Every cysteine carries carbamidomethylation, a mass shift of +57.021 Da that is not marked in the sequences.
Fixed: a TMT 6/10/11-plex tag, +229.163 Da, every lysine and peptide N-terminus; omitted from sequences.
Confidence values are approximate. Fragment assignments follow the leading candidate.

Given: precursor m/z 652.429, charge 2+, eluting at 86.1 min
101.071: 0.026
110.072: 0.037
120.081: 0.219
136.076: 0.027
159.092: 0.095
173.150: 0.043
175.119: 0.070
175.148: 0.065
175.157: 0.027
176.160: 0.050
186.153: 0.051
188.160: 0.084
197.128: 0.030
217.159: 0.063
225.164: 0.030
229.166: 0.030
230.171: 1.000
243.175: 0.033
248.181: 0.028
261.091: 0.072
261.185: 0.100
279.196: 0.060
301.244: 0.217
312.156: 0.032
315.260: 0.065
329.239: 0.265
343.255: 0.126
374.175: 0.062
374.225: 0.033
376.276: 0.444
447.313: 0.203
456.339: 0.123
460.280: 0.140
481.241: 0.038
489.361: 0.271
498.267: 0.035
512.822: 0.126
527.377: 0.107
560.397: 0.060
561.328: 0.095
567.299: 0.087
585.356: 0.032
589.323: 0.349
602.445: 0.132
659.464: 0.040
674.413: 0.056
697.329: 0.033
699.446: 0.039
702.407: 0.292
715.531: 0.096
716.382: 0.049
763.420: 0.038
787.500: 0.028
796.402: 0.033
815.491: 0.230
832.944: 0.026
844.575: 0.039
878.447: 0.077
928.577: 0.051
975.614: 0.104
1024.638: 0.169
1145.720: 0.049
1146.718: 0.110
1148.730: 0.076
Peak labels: 376.276 -> y1 | 489.361 -> y2 | 602.445 -> y3 | 715.531 -> y4 | 844.575 -> y5 | 975.614 -> y6 | 329.239 -> b1 | 460.280 -> b2 | 589.323 -> b3 | 702.407 -> b4 | 815.491 -> b5 | 928.577 -> b6 | 301.244 -> a1 | 561.328 -> a3 | 674.413 -> a4 | 787.500 -> a5 | 374.175 -> internal MEL | 230.171 -> intact tag
Peptide call: VMELLLK [almost certain]
Theoretical neutral mass: 1302.8351 Da
Bonds covered: 6 of 6
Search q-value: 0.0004
Neutral mass: 1302.843 Da
Order taken from the database: none

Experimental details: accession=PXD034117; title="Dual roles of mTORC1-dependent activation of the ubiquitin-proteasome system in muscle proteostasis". The biological source of the sample is Mus musculus. Sample conditions: material: skeletal muscle. Protein digestion was performed with trypsin. Instrument of acquisition: Q Exactive HF.